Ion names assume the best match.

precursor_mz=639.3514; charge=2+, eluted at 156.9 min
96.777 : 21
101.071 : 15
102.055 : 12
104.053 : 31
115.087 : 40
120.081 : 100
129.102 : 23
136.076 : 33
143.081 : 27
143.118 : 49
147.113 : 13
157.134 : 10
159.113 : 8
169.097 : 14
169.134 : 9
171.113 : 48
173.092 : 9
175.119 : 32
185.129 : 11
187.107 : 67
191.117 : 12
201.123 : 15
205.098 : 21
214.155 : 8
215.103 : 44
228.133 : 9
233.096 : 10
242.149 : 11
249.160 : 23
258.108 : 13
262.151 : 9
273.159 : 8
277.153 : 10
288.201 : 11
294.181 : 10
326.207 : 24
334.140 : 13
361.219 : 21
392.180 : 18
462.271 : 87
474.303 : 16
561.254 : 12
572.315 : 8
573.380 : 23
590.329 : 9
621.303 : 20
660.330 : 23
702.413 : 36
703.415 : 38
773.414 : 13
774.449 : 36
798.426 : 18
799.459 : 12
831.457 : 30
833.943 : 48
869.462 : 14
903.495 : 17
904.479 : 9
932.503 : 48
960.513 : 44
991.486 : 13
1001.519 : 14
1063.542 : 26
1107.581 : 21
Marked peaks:
ion	m/z
y1	147.113
y2	294.181
y4	462.271
y5	590.329
y6	703.415
y7	774.449
y8	903.495
y9	960.513
y10	1107.581
b2	171.113
y1-H2O	129.102
y2-NH3	277.153
a2	143.118
GEA internal	258.108
FGE internal	334.140
Q immonium	101.071
E immonium	102.055
F immonium	120.081
Best candidate: VAFGEALQPAFK
Confidence in the match: near certain
Molecular formula: C61H92N14O16; Monoisotopic mass: 1276.6816 Da; Mass error: +5.2 ppm; Matched intensity: 37%; Cleavages seen: 9 of 11; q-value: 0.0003; Observed mass: 1276.688 Da; Cleavage: one end was not made by the enzyme; Order not fixed by the main ion series: V1-A2, P9-A10

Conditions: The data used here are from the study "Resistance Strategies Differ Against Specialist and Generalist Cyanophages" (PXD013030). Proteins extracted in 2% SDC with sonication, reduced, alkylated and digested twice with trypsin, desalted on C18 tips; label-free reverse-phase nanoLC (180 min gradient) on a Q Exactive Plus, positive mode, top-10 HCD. Experimental condition: organism: Synechococcus; treatment: cyanophage infection. Digestion of the proteins employed trypsin. The data were collected using HCD fragmentation.